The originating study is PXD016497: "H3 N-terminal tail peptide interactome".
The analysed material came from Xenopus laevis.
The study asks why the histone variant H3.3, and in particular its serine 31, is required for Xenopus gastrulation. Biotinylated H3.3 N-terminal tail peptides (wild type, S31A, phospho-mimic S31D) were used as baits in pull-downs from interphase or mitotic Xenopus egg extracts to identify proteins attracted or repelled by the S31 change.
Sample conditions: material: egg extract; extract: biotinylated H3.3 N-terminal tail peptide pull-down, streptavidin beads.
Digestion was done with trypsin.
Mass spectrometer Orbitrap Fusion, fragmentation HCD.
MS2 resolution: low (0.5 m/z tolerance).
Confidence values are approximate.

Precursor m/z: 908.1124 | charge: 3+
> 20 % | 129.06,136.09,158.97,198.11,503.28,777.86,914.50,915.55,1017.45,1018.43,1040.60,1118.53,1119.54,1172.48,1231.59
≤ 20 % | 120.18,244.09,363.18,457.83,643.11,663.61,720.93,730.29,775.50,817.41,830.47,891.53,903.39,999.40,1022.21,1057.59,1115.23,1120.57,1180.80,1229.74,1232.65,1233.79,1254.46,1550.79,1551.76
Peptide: GSAFMWNQHLGYVLTCPSNLGTGLR
Estimated probability: 0.99
Modifications: none; Molecular formula: C121H184N34O34S2; Theoretical neutral mass: 2721.3156 Da; Backbone bonds with an ion: 12 of 24; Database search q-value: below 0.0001; Residues the ladder does not order: G1-A3, N7-L10, G11-V13, N19-L20, G21-R25
Annotated peaks:
y5 503.28
y7 730.29
y8 817.41
y9 914.50
y9++ 457.83
y10 1017.45
y11 1118.53
y12 1231.59
y15 1550.79
y19++ 1022.21
y20++ 1115.23
y22++ 1254.46
b4 363.18
b10 1172.48
y10-H2O 999.40
b3-H2O 198.11
y21++ or b22-H2O++ 1180.80
immonium F 120.18
immonium Y 136.09
immonium W 158.97
y9 isotope 915.55
y10 isotope 1018.43
y11 isotope 1119.54
y12 isotope 1232.65
y15 isotope 1551.76